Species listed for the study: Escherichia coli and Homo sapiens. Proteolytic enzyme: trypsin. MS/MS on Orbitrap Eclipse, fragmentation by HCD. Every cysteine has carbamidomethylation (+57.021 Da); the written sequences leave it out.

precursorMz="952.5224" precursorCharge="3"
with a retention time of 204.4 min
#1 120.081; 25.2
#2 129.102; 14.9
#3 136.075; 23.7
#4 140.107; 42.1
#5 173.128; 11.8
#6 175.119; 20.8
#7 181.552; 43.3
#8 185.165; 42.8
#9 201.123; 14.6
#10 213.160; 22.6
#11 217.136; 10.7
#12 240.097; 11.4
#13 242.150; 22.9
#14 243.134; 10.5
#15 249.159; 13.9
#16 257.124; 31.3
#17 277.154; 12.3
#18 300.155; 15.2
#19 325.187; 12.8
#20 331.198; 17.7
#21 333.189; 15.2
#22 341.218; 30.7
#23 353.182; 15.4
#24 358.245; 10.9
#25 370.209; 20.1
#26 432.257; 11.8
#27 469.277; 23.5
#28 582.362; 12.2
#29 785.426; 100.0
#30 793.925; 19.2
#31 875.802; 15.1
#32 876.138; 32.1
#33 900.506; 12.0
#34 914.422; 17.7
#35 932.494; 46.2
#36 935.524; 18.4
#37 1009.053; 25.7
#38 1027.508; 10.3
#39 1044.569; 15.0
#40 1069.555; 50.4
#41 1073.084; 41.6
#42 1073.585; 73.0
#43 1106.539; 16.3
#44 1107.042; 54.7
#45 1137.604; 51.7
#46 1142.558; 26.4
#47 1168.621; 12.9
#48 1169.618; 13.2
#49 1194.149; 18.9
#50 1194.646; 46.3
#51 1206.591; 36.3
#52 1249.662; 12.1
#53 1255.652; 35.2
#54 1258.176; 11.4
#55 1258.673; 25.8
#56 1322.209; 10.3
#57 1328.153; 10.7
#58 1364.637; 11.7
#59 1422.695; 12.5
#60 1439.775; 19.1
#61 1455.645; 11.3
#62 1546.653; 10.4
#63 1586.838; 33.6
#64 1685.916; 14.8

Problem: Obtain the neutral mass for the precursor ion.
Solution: The neutral mass is 2854.545 Da, from (m/z − 1.00728) × 3.

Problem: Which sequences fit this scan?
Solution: {"VIQQLEGAFALVFK(+56.03)SVHFPGQAVGTR": "fairly confident"}

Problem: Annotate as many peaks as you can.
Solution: 120.081 is imm F, 175.119 is y1, 185.165 is a2, 213.160 is b2, 242.150 is IQ internal, 243.134 is LE internal, 257.124 is QQ internal, 300.155 is LEG internal, 333.189 is y3, 341.218 is b3, 370.209 is IQQ internal, 432.257 is y4, 469.277 is b4, 582.362 is b5, 785.426 is y8, 793.925 is y14(2+), 932.494 is y9, 935.524 is y17(2+), 1009.053 is y18(2+), 1044.569 is y19(2+), 1069.555 is y10, 1073.084 is y20(2+), 1073.585 is y20(2+)+i, 1137.604 is y21(2+), 1168.621 is y11, 1169.618 is y11+i, 1194.149 is y22(2+), 1194.646 is y22(2+)+i, 1249.662 is y23-17(2+), 1255.652 is y12, 1258.176 is y23(2+), 1258.673 is y23(2+)+i, 1322.209 is y24(2+), 1439.775 is y13, 1586.838 is y14, 1685.916 is y15